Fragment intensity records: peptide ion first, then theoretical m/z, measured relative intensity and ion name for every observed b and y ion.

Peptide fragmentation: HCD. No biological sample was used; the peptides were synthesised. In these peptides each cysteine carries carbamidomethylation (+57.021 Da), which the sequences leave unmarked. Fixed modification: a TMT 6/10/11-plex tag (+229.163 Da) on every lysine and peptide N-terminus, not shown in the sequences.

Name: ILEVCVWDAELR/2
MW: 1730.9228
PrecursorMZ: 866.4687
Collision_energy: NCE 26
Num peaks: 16
175.119 220 y1
288.203 659 y2
343.254 689 b1
456.338 310 b2
488.283 999 y4
585.381 360 b3
684.449 280 b4
844.480 300 b5
943.548 270 b6
1048.488 220 y8
1129.628 160 b7
1147.556 310 y9
1244.655 799 b8
1276.599 260 y10
1389.683 589 y11
1444.734 390 b10

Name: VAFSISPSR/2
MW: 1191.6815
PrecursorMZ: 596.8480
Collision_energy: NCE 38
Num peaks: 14
175.119 814 y1
262.151 41 y2
329.239 999 b1
359.204 330 y3
400.276 598 b2
446.236 196 y4
547.344 484 b3
559.320 185 y5
634.376 989 b4
646.352 258 y6
747.460 412 b5
793.420 330 y7
834.492 515 b6
864.457 844 y8

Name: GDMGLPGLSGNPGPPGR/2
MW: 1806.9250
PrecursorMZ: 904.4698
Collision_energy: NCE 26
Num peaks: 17
287.192 50 b1
402.219 500 b2
426.246 110 y4
533.259 70 b3
580.320 260 y6
590.281 140 b4
703.365 999 b5
751.385 60 y8
838.417 130 y9
970.523 100 b8
1008.522 50 y11
1105.575 759 y12
1218.659 60 y13
1228.619 200 b11
1275.680 70 y14
1382.694 70 b13
1406.721 180 y15

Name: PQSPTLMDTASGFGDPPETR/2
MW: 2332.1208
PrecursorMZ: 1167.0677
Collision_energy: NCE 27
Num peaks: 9
175.119 10 y1
276.167 40 y2
455.282 20 b2
542.314 40 b3
599.315 999 y5
984.539 10 b7
1099.566 50 b8
1234.570 20 y12
1734.821 150 b15

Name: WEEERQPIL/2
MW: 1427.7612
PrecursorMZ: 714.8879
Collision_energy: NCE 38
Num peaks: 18
132.102 20 y1
245.186 90 y2
342.239 230 y3
416.250 280 b1
470.297 60 y4
480.243 999 b5++
544.272 440 b6++
545.292 380 b2
592.799 260 b7++
626.398 270 y5
649.341 220 b8++
674.335 589 b3
755.441 380 y6
803.377 360 b4
884.484 210 y7
959.478 160 b5
1013.526 260 y8
1087.537 30 b6

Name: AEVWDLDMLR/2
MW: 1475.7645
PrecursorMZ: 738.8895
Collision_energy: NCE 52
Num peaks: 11
175.119 919 y1
288.203 100 y2
301.207 460 b1
419.243 420 y3
430.250 999 b2
529.318 290 b3
534.270 30 y4
647.354 90 y5
715.398 30 b4
830.425 190 b5
1058.536 10 b7

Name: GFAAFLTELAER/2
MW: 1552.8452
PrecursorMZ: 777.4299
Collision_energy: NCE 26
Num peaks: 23
175.119 999 y1
287.192 230 b1
304.162 50 y2
375.199 200 y3
434.260 420 b2
488.283 659 y4
505.297 400 b3
525.285 160 y9++
576.334 370 b4
617.325 80 y5
718.373 220 y6
723.403 410 b5
831.457 220 y7
836.487 320 b6
937.534 170 b7
978.525 340 y8
1049.563 340 y9
1066.577 729 b8
1120.600 330 y10
1179.661 290 b9
1250.698 250 b10
1267.668 200 y11
1379.741 579 b11

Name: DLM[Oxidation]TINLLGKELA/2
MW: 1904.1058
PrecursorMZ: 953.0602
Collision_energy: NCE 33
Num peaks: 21
345.197 999 b1
458.281 509 b2
605.317 150 b3
689.440 130 y4
706.364 110 b4
746.461 589 y5
787.473 110 b10++
819.448 100 b5
851.994 200 b11++
859.545 290 y6
908.536 110 b12++
933.491 100 b6
972.629 140 y7
1046.575 80 b7
1086.672 230 y8
1159.659 50 b8
1199.756 150 y9
1216.681 10 b9
1300.804 90 y10
1447.839 10 y11
1560.923 20 y12

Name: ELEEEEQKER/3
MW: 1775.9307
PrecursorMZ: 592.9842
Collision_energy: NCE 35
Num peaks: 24
175.119 999 y1
304.162 80 y2
331.213 240 y3++
359.213 509 b1
395.243 559 y4++
459.764 719 y5++
472.297 380 b2
524.285 549 y6++
588.807 430 y7++
601.339 669 b3
653.328 110 y8++
661.419 40 y3
709.870 410 y9++
730.382 500 b4
737.396 230 b8++
789.478 30 y4
801.917 579 b9++
859.425 300 b5
918.521 30 y5
988.467 150 b6
1047.563 20 y6
1116.526 40 b7
1176.606 20 y7
1305.648 20 y8

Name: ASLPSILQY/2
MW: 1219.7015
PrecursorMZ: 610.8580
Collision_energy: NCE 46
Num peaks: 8
182.081 140 y1
301.207 220 b1
310.140 20 y2
388.239 709 b2
501.323 999 b3
598.376 130 b4
685.408 739 b5
798.492 80 b6

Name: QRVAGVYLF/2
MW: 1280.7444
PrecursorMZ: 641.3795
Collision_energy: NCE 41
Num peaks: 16
166.086 370 y1
279.170 178 y2
342.721 55 b4++
358.229 123 b1
371.232 725 b5++
420.766 739 b6++
502.298 794 b7++
514.330 137 b2
558.840 68 b8++
613.398 41 b3
684.435 82 b4
741.457 698 b5
840.525 999 b6
924.530 41 y8
1003.589 630 b7
1116.673 41 b8